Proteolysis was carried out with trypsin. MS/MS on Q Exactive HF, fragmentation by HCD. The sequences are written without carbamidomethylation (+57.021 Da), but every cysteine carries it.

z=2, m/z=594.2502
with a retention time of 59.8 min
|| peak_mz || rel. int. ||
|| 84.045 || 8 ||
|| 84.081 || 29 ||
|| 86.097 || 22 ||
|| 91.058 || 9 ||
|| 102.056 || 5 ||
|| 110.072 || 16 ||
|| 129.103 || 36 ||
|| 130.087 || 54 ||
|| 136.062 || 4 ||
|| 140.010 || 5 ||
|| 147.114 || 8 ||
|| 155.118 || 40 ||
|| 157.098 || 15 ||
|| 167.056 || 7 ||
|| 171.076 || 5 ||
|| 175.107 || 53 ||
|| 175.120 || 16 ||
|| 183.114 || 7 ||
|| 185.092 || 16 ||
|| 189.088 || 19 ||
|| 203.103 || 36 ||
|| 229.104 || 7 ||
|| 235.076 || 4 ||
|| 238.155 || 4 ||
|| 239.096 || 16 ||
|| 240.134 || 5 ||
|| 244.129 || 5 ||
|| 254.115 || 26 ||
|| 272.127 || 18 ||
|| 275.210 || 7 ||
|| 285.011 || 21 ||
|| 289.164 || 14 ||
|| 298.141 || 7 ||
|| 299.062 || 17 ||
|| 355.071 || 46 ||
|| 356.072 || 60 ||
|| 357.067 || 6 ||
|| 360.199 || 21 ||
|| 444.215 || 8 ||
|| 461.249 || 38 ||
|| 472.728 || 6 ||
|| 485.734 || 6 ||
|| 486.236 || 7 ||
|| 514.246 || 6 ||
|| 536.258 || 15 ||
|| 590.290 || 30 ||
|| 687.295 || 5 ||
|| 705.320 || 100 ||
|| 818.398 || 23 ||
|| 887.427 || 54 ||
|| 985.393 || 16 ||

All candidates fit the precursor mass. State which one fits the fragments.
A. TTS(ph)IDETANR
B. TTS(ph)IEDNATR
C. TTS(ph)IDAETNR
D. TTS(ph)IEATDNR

Candidate A. Ion types: b and y; matched: 9 for A, 6 for B, 7 for C and 6 for D.

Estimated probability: 99%
Ion assignments: 84.05 immonium E-H2O, 86.10 immonium L/I, 102.06 immonium E, 175.11 a2+, 175.12 y1+, 185.09 b2-H2O+, 203.10 b2+, 272.13 b3-H3PO4+, 289.16 y2+, 360.20 y3+, 444.22 y4-NH3+, 461.25 y4+, 590.29 y5+, 687.30 y6-H2O+, 705.32 y6+, 818.40 y7+, 887.43 y8-H3PO4+, 985.39 y8+